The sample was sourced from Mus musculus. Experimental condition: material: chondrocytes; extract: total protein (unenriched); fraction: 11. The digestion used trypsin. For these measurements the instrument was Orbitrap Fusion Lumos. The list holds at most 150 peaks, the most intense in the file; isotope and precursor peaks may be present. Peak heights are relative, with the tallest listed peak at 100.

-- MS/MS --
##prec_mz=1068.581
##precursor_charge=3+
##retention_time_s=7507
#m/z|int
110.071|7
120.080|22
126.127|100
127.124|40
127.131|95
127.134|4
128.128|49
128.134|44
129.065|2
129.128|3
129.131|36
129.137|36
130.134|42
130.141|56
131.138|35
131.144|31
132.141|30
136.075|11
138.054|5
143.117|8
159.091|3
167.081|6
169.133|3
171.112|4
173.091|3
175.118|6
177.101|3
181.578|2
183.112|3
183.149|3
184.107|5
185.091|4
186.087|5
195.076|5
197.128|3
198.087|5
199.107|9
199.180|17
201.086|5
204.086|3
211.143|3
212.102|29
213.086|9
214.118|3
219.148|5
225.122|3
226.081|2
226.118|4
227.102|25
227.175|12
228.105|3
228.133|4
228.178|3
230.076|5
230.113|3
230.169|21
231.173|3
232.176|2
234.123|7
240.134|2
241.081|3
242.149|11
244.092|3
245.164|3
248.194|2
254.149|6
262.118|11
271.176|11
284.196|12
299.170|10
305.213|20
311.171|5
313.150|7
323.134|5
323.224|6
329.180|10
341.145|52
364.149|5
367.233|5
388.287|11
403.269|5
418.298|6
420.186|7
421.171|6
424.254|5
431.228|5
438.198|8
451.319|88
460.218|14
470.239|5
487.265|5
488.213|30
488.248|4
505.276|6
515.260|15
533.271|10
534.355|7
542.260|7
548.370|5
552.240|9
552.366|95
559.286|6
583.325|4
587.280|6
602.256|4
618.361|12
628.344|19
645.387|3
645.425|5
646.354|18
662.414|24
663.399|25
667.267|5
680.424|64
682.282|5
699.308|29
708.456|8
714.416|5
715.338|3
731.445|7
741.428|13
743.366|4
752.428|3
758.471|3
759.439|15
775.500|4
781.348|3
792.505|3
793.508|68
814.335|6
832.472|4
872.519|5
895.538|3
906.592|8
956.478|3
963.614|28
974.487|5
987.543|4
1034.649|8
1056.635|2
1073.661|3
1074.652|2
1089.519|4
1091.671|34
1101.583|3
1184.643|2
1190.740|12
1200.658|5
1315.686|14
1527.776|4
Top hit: LLGFGSALLDNVDPNPENFVGAGIIQTK(tmtpro) - secure, 99%
PTMs: a TMTpro tag on K28; Elemental formula: C139[13C]7H232N34[15N]2O44; Monoisotopic mass: 3202.7199 Da; Intensity explained: 80%; Bond coverage: 18 of 27; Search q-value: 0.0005; Organism: Mus musculus
Ions assigned:
m/z 120.080: F immonium
m/z 126.127: tag reporter
m/z 127.124: tag reporter
m/z 127.131: tag reporter
m/z 127.134: tag reporter
m/z 128.128: tag reporter
m/z 128.134: tag reporter
m/z 129.065: GA internal
m/z 129.128: tag reporter
m/z 129.131: tag reporter
m/z 129.137: tag reporter
m/z 130.134: tag reporter
m/z 130.141: tag reporter
m/z 131.138: tag reporter
m/z 131.144: tag reporter
m/z 132.141: tag reporter
m/z 143.117: LG-CO internal
m/z 171.112: LG internal
m/z 184.107: PN-CO internal
m/z 185.091: DP-CO internal
m/z 186.087: GAG internal
m/z 199.107: PE-CO internal
m/z 199.180: a2
m/z 212.102: PN internal
m/z 213.086: DP internal
m/z 214.118: NV internal
m/z 226.081: EN-H2O internal
m/z 227.102: PE internal
m/z 227.175: b2
m/z 228.105: PE internal M+1
m/z 228.133: VGA internal
m/z 228.178: b2 M+1
m/z 230.076: DN internal
m/z 230.113: QT internal
m/z 234.123: NF-CO internal
m/z 242.149: IQ internal
m/z 244.092: EN internal
m/z 262.118: NF internal
m/z 284.196: b3
m/z 299.170: GAGI internal
m/z 305.213: intact tag
m/z 323.134: NPE-H2O internal
m/z 329.180: GSAL internal
m/z 341.145: NPE internal
m/z 438.198: PNPE internal
m/z 451.319: y1
m/z 488.213: PENF internal
m/z 534.355: y2-H2O
m/z 552.240: PNPEN internal
m/z 552.366: y2
m/z 587.280: PENFV internal
m/z 618.361: a7
m/z 628.344: b7-H2O
m/z 646.354: b7
m/z 662.414: y3-H2O
m/z 663.399: y3-NH3
m/z 680.424: y3
m/z 699.308: PNPENF internal
m/z 731.445: a8
m/z 741.428: b8-H2O
m/z 759.439: b8
m/z 775.500: y4-H2O
m/z 793.508: y4
m/z 872.519: b9
m/z 906.592: y5
m/z 963.614: y6
m/z 987.543: b10
m/z 1034.649: y7
m/z 1073.661: y8-H2O
m/z 1091.671: y8
m/z 1101.583: b11
m/z 1190.740: y9
m/z 1200.658: b12
m/z 1315.686: b13